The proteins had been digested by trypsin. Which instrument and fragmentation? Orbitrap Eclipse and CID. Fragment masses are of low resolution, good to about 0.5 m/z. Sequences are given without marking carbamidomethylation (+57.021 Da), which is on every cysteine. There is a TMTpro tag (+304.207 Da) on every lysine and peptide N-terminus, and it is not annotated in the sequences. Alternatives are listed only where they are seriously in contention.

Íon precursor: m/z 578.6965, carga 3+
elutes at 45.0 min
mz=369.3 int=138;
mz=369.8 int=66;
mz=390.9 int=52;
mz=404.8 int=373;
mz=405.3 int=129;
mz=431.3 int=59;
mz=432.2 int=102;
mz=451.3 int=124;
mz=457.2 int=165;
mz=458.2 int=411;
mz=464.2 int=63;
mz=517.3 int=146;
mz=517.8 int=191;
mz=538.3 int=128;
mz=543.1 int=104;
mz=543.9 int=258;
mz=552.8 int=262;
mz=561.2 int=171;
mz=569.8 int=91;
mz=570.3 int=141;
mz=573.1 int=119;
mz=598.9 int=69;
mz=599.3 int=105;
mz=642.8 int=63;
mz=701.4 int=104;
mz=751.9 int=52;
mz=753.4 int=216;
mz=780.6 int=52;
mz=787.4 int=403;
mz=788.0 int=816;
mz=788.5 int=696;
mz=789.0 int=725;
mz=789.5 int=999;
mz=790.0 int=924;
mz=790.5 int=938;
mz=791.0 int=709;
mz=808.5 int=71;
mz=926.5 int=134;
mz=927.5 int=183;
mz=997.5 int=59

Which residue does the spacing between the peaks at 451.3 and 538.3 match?
A gap of 87.0 fits serine (S), residue mass 87.0.

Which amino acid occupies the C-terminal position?
The residue is lysine (K).

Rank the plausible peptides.
KAPQYSK (0.99)

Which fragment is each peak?
369.3: b1++
404.8: b2++
451.3: y1+
464.2: y5++
517.8: b4++
538.3: y2+
599.3: b5++
642.8: b6++
701.4: y3+
780.6: a2+
808.5: b2+
926.5: y5+
997.5: y6+

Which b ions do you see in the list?
b1, b2, b4, b5 and b6.

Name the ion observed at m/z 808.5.
That's b2+ at m/z 808.5, in other words the first 2 residues (KA), charge 1+.